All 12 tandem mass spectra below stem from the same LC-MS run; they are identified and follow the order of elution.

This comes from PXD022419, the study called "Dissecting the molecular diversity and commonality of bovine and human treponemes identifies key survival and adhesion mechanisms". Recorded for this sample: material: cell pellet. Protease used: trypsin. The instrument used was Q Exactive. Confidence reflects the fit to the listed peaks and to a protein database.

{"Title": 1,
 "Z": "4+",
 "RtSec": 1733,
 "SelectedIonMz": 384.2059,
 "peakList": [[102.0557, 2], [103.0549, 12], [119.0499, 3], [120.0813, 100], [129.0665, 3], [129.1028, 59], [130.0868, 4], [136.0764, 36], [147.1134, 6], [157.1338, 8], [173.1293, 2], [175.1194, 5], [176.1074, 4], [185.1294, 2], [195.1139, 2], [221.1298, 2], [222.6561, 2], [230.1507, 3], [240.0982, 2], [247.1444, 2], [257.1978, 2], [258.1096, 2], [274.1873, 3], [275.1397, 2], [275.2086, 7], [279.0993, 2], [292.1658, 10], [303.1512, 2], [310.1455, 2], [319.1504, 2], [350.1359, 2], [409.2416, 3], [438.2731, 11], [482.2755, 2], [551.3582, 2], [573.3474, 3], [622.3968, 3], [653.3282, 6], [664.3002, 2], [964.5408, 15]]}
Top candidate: FTKEQYDAIYKK
Conf.: 0.90
Elemental formula: C72H108N16O21
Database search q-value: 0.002
Explained peaks: 147.1134 -> y1 | 275.2086 -> y2 | 438.2731 -> y3 | 551.3582 -> y4 | 622.3968 -> y5 | 129.1028 -> y1-H2O | 130.0868 -> y1-NH3 | 257.1978 -> y2-H2O | 221.1298 -> a2 | 157.1338 -> internal AI-CO | 185.1294 -> internal AI | 230.1507 -> internal TK | 240.0982 -> internal EQ-H2O | 258.1096 -> internal EQ | 279.0993 -> internal YD | 292.1658 -> internal YK | 350.1359 -> internal YDA | 102.0557 -> Imm-E | 120.0813 -> Imm-F | 136.0764 -> Imm-Y

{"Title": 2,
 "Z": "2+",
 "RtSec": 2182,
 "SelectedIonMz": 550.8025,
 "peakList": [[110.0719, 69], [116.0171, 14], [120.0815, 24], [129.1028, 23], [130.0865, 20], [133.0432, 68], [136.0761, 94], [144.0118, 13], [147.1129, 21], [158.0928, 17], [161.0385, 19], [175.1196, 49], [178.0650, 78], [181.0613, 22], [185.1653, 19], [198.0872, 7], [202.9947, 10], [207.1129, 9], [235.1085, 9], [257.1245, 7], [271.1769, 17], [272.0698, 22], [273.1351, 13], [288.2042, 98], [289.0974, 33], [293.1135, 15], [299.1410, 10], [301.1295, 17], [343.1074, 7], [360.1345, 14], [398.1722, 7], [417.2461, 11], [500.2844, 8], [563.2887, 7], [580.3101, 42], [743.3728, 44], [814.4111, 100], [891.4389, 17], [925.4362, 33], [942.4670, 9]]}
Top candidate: HNM[Oxidation]VVFPLK
Conf.: 0.90
Elemental formula: C51H81N13O12S
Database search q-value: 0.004
Explained peaks: 147.1129 -> y1 | 299.1410 -> b5++ | 129.1028 -> y1-H2O | 130.0865 -> y1-NH3 | 110.0719 -> Imm-H | 120.0815 -> Imm-F

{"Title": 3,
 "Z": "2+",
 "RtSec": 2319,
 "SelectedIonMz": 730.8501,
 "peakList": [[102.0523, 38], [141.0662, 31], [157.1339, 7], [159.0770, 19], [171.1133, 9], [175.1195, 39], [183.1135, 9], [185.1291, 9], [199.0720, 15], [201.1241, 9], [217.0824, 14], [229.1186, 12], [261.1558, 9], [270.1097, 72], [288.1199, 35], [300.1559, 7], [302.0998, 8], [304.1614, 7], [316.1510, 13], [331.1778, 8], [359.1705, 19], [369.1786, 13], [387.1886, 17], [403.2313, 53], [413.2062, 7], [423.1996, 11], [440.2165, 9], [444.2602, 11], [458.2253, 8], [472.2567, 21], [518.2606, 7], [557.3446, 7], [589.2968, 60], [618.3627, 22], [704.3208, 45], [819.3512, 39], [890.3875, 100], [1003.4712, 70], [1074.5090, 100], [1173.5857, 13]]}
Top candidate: ASEVALADDADVER
Conf.: 0.99
Elemental formula: C59H97N17O26
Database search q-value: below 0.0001
Explained peaks: 175.1195 -> y1 | 304.1614 -> y2 | 403.2313 -> y3 | 518.2606 -> y4 | 589.2968 -> y5 | 704.3208 -> y6 | 819.3512 -> y7 | 890.3875 -> y8 | 1003.4712 -> y9 | 1074.5090 -> y10 | 1173.5857 -> y11 | 159.0770 -> b2 | 288.1199 -> b3 | 387.1886 -> b4 | 458.2253 -> b5 | 141.0662 -> b2-H2O | 270.1097 -> b3-H2O | 369.1786 -> b4-H2O | 440.2165 -> b5-H2O | 157.1339 -> internal AL-CO | 171.1133 -> internal VA | 185.1291 -> internal AL | 199.0720 -> internal SE-H2O | 201.1241 -> internal EV-CO | 217.0824 -> internal SE | 229.1186 -> internal EV | 300.1559 -> internal EVA | 302.0998 -> internal ADD | 316.1510 -> internal SEV

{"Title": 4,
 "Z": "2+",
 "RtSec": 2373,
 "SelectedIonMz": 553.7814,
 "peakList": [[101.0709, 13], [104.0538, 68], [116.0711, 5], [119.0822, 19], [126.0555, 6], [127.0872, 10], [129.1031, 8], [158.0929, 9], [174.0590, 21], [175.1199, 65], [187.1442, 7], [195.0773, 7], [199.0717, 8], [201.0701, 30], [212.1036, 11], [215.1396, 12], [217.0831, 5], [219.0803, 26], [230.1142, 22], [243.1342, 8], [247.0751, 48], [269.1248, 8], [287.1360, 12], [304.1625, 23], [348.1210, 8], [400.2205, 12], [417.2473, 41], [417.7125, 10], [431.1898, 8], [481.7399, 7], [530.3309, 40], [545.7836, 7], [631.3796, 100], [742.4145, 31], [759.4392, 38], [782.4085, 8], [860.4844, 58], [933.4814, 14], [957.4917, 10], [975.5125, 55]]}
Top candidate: MDTQTILER
Conf.: 0.99
Elemental formula: C45H79N13O17S
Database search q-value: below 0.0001
Explained peaks: 175.1199 -> y1 | 304.1625 -> y2 | 417.2473 -> y3 | 530.3309 -> y4 | 631.3796 -> y5 | 759.4392 -> y6 | 860.4844 -> y7 | 975.5125 -> y8 | 247.0751 -> b2 | 348.1210 -> b3 | 158.0929 -> y1-NH3 | 287.1360 -> y2-NH3 | 400.2205 -> y3-NH3 | 742.4145 -> y6-NH3 | 219.0803 -> a2 | 187.1442 -> internal TI-CO | 199.0717 -> internal DT-H2O | 212.1036 -> internal TQ-H2O | 215.1396 -> internal TI | 217.0831 -> internal DT | 230.1142 -> internal TQ | 243.1342 -> internal LE | 101.0709 -> Imm-Q | 104.0538 -> Imm-M

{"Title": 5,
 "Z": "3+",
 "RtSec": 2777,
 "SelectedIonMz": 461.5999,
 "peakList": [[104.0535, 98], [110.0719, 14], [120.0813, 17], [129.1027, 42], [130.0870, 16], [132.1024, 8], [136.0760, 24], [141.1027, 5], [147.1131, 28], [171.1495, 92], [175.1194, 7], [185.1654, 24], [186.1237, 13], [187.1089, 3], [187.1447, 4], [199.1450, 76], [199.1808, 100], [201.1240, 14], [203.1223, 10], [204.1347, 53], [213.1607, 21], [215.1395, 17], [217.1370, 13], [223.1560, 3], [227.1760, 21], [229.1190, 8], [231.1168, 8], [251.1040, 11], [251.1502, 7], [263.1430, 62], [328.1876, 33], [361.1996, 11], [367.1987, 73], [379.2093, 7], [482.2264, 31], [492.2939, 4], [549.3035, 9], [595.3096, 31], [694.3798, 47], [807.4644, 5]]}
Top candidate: HLQIAVTAPFSAK
Conf.: 0.90
Elemental formula: C64H103N17O17
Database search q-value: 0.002
Explained peaks: 147.1131 -> y1 | 549.3035 -> y5 | 361.1996 -> y7++ | 251.1502 -> b2 | 379.2093 -> b3 | 492.2939 -> b4 | 129.1027 -> y1-H2O | 130.0870 -> y1-NH3 | 201.1240 -> y2-NH3 | 223.1560 -> a2 | 110.0719 -> Imm-H | 120.0813 -> Imm-F

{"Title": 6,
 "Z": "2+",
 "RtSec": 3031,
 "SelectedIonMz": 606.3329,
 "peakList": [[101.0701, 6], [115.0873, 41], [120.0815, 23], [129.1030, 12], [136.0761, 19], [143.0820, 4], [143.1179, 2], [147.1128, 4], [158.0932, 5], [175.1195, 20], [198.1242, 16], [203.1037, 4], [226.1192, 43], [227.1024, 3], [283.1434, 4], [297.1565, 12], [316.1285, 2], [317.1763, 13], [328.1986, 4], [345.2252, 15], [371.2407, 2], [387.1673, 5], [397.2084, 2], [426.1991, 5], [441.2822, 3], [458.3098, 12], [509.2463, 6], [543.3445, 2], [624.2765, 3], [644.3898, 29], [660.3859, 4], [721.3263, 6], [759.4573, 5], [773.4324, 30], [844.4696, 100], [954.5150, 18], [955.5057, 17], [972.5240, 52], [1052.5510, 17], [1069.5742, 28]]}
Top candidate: AAPQAEWIGLR
Conf.: 0.99
Elemental formula: C55H86N16O15
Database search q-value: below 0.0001
Explained peaks: 175.1195 -> y1 | 345.2252 -> y3 | 458.3098 -> y4 | 644.3898 -> y5 | 773.4324 -> y6 | 844.4696 -> y7 | 972.5240 -> y8 | 1069.5742 -> y9 | 143.0820 -> b2 | 158.0932 -> y1-NH3 | 328.1986 -> y3-NH3 | 441.2822 -> y4-NH3 | 954.5150 -> y8-H2O | 955.5057 -> y8-NH3 | 1052.5510 -> y9-NH3 | 115.0873 -> a2 | 198.1242 -> internal PQ-CO | 226.1192 -> internal PQ | 297.1565 -> internal APQ | 316.1285 -> internal EW | 387.1673 -> internal AEW | 426.1991 -> internal PQAE | 101.0701 -> Imm-Q

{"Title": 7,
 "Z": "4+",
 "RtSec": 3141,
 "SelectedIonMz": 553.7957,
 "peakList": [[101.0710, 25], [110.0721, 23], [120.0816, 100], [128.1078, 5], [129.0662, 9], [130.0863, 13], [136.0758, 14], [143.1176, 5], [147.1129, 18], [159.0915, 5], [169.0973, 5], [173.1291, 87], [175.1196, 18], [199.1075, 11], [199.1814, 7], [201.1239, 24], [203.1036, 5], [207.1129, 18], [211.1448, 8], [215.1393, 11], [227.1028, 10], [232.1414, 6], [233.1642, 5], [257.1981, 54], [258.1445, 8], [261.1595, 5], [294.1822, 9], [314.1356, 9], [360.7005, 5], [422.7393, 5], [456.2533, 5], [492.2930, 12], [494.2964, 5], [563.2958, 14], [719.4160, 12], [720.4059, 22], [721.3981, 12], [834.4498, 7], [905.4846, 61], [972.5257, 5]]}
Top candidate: YRKDPALQSFGQTPESLFK
Conf.: 0.90
Elemental formula: C101H154N26O30
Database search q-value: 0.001
Explained peaks: 147.1129 -> y1 | 294.1822 -> y2 | 494.2964 -> y4 | 360.7005 -> y6++ | 563.2958 -> b4 | 422.7393 -> b7++ | 972.5257 -> b8 | 130.0863 -> y1-NH3 | 314.1356 -> internal PES | 101.0710 -> Imm-Q | 120.0816 -> Imm-F | 136.0758 -> Imm-Y

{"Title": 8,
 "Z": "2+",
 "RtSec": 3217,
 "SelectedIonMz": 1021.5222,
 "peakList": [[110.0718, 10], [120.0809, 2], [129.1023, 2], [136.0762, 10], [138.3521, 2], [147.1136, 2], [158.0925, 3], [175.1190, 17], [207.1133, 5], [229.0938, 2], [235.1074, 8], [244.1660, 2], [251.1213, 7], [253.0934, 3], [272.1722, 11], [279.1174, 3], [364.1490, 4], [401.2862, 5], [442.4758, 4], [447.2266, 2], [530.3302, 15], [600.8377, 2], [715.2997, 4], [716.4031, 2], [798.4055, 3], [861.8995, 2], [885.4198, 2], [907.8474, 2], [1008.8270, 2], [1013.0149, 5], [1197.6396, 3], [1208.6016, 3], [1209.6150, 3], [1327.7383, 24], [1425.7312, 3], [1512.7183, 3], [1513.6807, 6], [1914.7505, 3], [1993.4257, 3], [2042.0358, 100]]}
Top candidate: AYEVHDLGIGRDADELLR
Conf.: 0.90
Elemental formula: C88H140N26O30
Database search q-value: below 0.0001
Explained peaks: 175.1190 -> y1 | 401.2862 -> y3 | 530.3302 -> y4 | 716.4031 -> y6 | 1327.7383 -> y12 | 235.1074 -> b2 | 364.1490 -> b3 | 715.2997 -> b6 | 885.4198 -> b8 | 1512.7183 -> b14 | 158.0925 -> y1-NH3 | 1197.6396 -> y11-NH3 | 1425.7312 -> y13-NH3 | 207.1133 -> a2 | 1013.0149 -> precursor-NH3++ | 2042.0358 -> precursor | 253.0934 -> internal HD | 110.0718 -> Imm-H | 136.0762 -> Imm-Y

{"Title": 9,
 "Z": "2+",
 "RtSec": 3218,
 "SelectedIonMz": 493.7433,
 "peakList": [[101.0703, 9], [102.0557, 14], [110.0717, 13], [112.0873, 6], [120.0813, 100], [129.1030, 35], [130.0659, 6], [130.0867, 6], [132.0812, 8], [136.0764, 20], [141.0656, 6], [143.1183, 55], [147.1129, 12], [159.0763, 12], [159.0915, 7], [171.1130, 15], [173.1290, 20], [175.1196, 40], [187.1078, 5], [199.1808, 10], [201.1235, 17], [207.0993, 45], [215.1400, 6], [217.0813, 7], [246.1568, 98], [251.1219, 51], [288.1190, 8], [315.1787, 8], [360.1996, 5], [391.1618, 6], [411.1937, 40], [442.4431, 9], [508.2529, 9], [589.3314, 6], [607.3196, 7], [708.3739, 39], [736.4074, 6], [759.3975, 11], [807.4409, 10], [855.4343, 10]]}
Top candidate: MFTVFDAR
Conf.: 0.99
Elemental formula: C45H67N11O12S
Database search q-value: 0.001
Explained peaks: 175.1196 -> y1 | 246.1568 -> y2 | 508.2529 -> y4 | 607.3196 -> y5 | 708.3739 -> y6 | 855.4343 -> y7 | 251.1219 -> a2 | 173.1290 -> internal TV-CO | 201.1235 -> internal TV | 112.0873 -> Imm-R-NH3 | 120.0813 -> Imm-F

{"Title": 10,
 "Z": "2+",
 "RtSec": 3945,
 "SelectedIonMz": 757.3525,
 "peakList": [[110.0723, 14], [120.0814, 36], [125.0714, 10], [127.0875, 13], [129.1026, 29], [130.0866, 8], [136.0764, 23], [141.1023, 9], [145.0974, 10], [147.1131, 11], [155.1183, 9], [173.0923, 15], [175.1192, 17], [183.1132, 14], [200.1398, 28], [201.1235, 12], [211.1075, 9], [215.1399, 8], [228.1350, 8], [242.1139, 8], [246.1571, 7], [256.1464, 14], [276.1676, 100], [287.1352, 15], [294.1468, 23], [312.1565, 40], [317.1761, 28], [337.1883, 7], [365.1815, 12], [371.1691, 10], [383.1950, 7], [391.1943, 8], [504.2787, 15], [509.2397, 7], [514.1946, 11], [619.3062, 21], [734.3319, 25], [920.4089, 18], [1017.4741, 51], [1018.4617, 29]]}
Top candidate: [Gln->pyro-Glu]-QVTANPWDDIDTR
Conf.: 0.99
Elemental formula: C65H96N18O24
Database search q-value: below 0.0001
Explained peaks: 175.1192 -> y1 | 276.1676 -> y2 | 391.1943 -> y3 | 504.2787 -> y4 | 619.3062 -> y5 | 734.3319 -> y6 | 920.4089 -> y7 | 1017.4741 -> y8 | 509.2397 -> y8++ | 211.1075 -> b2 | 312.1565 -> b3 | 383.1950 -> b4 | 294.1468 -> b3-H2O | 365.1815 -> b4-H2O | 183.1132 -> a2 | 145.0974 -> internal TA-CO | 173.0923 -> internal TA | 201.1235 -> internal VT | 287.1352 -> internal TAN | 514.1946 -> internal PWDD

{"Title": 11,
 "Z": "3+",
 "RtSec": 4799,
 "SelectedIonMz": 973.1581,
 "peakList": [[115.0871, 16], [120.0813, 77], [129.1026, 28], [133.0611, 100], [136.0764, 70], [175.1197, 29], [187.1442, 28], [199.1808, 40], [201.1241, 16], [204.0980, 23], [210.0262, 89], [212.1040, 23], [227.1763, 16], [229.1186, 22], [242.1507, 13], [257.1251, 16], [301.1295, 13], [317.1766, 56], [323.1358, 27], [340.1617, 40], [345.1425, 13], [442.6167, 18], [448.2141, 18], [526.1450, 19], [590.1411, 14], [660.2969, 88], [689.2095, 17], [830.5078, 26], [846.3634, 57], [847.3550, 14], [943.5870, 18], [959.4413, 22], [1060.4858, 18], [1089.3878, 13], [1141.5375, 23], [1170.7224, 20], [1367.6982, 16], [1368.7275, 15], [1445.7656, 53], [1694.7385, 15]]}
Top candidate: IIGDEDGRVIAVEVLDYTLGEPDESGR
Conf.: 0.90
Elemental formula: C125H201N33O47
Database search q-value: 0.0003
Explained peaks: 175.1197 -> y1 | 448.2141 -> y4 | 660.2969 -> y6 | 846.3634 -> y8 | 959.4413 -> y9 | 1060.4858 -> y10 | 227.1763 -> b2 | 1367.6982 -> b13 | 199.1808 -> a2 | 136.0764 -> Imm-Y

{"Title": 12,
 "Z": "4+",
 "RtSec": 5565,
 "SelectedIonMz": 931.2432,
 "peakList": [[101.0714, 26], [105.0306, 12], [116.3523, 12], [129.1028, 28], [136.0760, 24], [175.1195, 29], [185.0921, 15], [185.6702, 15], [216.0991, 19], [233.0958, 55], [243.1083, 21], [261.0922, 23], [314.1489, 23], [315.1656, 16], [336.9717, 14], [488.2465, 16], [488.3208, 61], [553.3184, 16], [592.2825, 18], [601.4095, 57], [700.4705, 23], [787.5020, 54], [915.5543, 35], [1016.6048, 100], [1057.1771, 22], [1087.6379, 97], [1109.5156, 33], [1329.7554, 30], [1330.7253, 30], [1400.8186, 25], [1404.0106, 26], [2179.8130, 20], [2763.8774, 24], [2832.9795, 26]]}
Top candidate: EMVDYTKNQILVQSGTAMLAQANQATQSVLSLLR
Conf.: 0.90
Elemental formula: C159H269N45O53S2
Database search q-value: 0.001
Explained peaks: 175.1195 -> y1 | 488.3208 -> y4 | 601.4095 -> y5 | 700.4705 -> y6 | 787.5020 -> y7 | 915.5543 -> y8 | 1016.6048 -> y9 | 1087.6379 -> y10 | 1329.7554 -> y12 | 261.0922 -> b2 | 233.0958 -> a2 | 216.0991 -> internal QS | 243.1083 -> internal NQ | 314.1489 -> internal QAN | 315.1656 -> internal VQS | 101.0714 -> Imm-Q | 136.0760 -> Imm-Y